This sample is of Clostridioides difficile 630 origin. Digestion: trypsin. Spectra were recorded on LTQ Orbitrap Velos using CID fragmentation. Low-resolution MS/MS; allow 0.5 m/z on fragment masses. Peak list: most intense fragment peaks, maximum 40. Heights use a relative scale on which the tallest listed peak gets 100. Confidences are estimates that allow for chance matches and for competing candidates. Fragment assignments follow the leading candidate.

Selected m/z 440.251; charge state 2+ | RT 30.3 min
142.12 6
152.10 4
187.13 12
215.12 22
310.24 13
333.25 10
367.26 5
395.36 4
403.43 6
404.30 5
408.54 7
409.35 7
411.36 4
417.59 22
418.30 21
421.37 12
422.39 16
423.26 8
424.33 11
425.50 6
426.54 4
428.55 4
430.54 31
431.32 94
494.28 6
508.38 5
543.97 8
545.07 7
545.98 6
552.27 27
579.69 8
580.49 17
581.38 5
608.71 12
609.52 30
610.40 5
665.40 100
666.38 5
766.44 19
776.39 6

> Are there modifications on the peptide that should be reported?
None to report.

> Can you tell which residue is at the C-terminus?
Lysine, K.

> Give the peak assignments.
[(187.13, "a2"), (215.12, "b2"), (310.24, "y2 or b3-18"), (333.25, "y5^2"), (424.33, "y3"), (431.32, "p-18^2"), (552.27, "y4"), (665.40, "y5"), (666.38, "y5+i"), (766.44, "y6")]

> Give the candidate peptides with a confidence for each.
LTIQNYK
Reliability: very strong
Other candidates: none

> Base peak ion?
The signal at m/z 665.40 is annotated y5: the last 5 residues (IQNYK), charge 1+.